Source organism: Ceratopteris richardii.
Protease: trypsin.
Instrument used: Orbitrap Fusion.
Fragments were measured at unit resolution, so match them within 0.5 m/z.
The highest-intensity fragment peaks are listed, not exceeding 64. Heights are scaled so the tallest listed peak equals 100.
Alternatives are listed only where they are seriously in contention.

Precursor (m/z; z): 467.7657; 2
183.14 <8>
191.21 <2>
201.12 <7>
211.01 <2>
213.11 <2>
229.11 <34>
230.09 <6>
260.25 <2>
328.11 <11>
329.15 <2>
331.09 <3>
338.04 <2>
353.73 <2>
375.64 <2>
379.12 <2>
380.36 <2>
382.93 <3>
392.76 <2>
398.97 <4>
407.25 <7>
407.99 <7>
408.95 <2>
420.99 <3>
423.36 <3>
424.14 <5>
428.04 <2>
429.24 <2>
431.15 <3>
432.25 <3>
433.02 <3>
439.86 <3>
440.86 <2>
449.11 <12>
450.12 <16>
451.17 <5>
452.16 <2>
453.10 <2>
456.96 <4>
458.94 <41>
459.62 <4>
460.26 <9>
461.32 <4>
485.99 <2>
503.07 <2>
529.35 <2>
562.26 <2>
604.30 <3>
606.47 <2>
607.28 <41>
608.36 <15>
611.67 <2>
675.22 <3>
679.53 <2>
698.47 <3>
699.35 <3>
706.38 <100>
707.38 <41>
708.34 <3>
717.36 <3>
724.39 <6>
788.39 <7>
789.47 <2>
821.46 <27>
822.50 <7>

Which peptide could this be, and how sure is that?
IDVFEAIK
Estimated probability: 99%

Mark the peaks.
201.12	a2
229.11	b2
260.25	y2
328.11	b3
458.94	parent-H2O++
460.26	y4
604.30	b5
607.28	y5
608.36	y5 13C
675.22	b6
706.38	y6
707.38	y6 13C
788.39	b7
789.47	b7 13C
821.46	y7
822.50	y7 13C

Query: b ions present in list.
b2, b3, b5, b6 and b7.